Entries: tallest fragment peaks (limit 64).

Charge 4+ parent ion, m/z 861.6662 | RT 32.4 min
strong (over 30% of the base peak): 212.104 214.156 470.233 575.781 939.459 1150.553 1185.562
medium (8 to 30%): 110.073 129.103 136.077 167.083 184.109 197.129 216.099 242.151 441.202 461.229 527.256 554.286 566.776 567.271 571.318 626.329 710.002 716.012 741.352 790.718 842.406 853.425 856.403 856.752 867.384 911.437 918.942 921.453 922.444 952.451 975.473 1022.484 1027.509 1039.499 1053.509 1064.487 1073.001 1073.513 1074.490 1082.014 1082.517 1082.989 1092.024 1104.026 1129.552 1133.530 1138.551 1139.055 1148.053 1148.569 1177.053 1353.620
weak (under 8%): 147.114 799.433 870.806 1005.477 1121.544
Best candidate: QITDLLDAAGM(ox)KYHVYDETIPNPTDENVHK
Match probability: 90%
PTMs: oxidation on M11
Chemical formula: C150H231N39O52S
Monoisotopic mass: 3442.6351 Da
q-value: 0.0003
Protein: L-threonine dehydrogenase (C3Y92_00550, A0A4P6HFU0)
Position in protein: 54-83
Measured neutral mass: 3442.636 Da
Annotation:
y1+: 147.114
y5+: 626.329
y6+: 741.352
y7+: 842.406
y8+: 939.459
y8++: 470.233
y9+: 1053.509
y9++: 527.256
y10+: 1150.553
y10++: 575.781
b2+: 242.151
b5+: 571.318
b7+: 799.433
y1-H2O+: 129.103
y8-H2O+: 921.453
y8-NH3+: 922.444
y8-H2O++: 461.229
y10-NH3+: 1133.530
y10-H2O++: 566.776
y10-NH3++: 567.271
b4-NH3+: 441.202
b5-NH3+: 554.286
b8-NH3+: 853.425
b19-H2O++: 1082.014
b19-NH3++: 1082.517
b20-H2O++: 1138.551
b20-NH3++: 1139.055
a2+: 214.156
internal PN-CO: 184.109
internal PN: 212.104
imm(H): 110.073
imm(Y): 136.077

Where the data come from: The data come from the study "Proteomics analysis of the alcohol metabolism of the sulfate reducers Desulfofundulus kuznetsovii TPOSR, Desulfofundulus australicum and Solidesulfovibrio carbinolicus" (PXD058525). Sample details: material: cells; genotype: wild type; treatment: electron donor: methanol; dose: 20 mM; medium: sulfate basal medium with cobalt and vitamin B12; time: mid-exponential phase. For digestion, trypsin was used. Fragmentation: HCD; instrument: Orbitrap Exploris 480.